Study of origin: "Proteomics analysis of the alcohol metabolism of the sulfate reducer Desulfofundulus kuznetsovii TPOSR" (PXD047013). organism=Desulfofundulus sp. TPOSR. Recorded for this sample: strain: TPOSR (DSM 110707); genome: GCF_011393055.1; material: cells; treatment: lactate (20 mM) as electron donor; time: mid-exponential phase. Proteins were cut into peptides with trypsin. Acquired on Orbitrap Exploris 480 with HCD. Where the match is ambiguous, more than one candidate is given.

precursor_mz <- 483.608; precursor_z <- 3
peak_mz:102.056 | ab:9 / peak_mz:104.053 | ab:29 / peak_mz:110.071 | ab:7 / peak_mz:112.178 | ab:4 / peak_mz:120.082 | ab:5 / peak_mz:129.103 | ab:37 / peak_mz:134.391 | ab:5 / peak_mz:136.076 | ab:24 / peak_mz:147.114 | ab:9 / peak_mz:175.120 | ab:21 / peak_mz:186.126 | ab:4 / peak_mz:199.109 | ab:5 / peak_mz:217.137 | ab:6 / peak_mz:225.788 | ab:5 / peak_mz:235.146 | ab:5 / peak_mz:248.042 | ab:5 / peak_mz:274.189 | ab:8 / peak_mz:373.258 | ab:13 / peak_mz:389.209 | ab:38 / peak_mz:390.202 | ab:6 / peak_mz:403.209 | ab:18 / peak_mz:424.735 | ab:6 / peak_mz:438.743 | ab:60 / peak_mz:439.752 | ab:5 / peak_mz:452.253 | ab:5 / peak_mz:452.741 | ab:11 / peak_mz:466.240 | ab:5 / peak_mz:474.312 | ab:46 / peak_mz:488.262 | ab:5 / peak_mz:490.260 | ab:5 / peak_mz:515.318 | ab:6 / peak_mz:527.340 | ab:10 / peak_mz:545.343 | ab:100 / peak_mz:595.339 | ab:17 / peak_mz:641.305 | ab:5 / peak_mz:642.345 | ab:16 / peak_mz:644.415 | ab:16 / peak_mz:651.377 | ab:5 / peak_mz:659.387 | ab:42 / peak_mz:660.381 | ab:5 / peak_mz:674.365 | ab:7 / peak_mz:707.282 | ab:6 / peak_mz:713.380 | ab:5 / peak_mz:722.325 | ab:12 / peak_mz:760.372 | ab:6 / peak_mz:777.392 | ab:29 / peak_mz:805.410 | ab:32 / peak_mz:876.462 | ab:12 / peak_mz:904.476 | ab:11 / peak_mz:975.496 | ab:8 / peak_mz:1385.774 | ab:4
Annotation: imm E = 102.056, imm M = 104.053, imm Y = 136.076, y1 = 175.120, y2 = 274.189, y3 = 373.258, b6^2 = 403.209, b7^2 = 452.741, y4 = 474.312, b8^2 = 488.262, y5-18 = 527.340, y5 = 545.343, y10^2 = 595.339, b5 = 642.345, y6 = 644.415, y11^2 = 659.387, b6 = 805.410, b7 = 904.476, b8 = 975.496
First choice: MKRPEYVATVVR
P(correct): 99%
Mods: none
Elemental formula: C64H109N19O17S
Theoretical neutral mass: 1447.7970 Da
Share of listed intensity explained: 57%